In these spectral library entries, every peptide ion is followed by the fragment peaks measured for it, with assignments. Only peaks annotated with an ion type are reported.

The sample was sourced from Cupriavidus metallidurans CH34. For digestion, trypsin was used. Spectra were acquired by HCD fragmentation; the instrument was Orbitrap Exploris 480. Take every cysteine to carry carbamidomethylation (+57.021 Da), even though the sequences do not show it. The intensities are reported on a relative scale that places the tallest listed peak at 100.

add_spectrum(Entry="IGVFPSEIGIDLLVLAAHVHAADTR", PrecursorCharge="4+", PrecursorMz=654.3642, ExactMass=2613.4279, mz_values=[185.091, 185.165, 201.123, 209.104, 213.159, 227.175, 229.117, 237.134, 270.180, 276.166, 284.199, 286.138, 296.125, 304.167, 314.135, 342.203, 379.209, 399.224, 427.218, 453.733, 462.222, 524.769, 533.267, 581.309, 630.843, 670.327, 687.389, 730.379, 769.402, 801.447, 900.479, 906.451, 977.497, 1048.531, 1128.593, 1161.618, 1241.684], intensity_values=[6, 16, 12, 10, 11, 5, 13, 8, 32, 100, 9, 8, 14, 5, 16, 10, 7, 15, 7, 13, 5, 15, 15, 40, 40, 47, 15, 14, 23, 6, 9, 17, 19, 21, 16, 14, 8], label=["internal-PS", "internal-LV-28", "internal-ID-28", "internal-AH", "internal-LV", "internal-LL", "internal-ID", "internal-HV", "b3", "y2", "internal-IGI", "internal-GID", "internal-PSE-18", "internal-GVF", "internal-PSE", "internal-IDL", "internal-AAHV", "internal-IGID", "internal-PSEI", "y8^2+", "y4", "y10^2+", "y5", "y11^2+", "y12^2+", "y6", "y13^2+", "b7", "y7", "y15^2+", "b9", "y8", "y9", "y10", "b11", "y11", "b12"])
Estimated confidence: confident, 99%